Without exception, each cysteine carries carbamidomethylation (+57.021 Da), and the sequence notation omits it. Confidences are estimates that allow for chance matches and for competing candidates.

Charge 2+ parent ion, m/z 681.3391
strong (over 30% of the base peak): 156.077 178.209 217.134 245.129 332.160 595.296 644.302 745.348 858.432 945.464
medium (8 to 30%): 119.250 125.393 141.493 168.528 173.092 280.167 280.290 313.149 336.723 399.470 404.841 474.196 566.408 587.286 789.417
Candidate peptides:
1. TAPFSITGLSSGSH	99%
Modified residues: none; Mass error: +1.0 ppm; Explained intensity: 66%; Backbone bonds with an ion: 7 of 13; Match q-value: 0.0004; Source protein: SprB (sprB, A1E5U5); Protein's organism: Flavobacterium johnsoniae; Precursor neutral mass: 1360.664 Da; Order not shown by the fragments: T1-A2, P3-F4, G8-L9, S10-S13
Labelled peaks:
m/z 156.08: y1+
m/z 173.09: b2+
m/z 217.13: internal PF-CO
m/z 245.13: internal PF
m/z 332.16: internal PFS
m/z 474.20: y5+
m/z 595.30: y12++
m/z 644.30: y7+
m/z 745.35: y8+
m/z 858.43: y9+
m/z 945.46: y10+

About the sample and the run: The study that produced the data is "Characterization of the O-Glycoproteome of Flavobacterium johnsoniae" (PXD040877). Sample origin: Flavobacterium johnsoniae UW101. Sample details: strain: UW101; extract: SDS-PAGE gel bands, trypsin digest. Proteolysis was carried out with trypsin. The mass spectrometer was Orbitrap Fusion Lumos.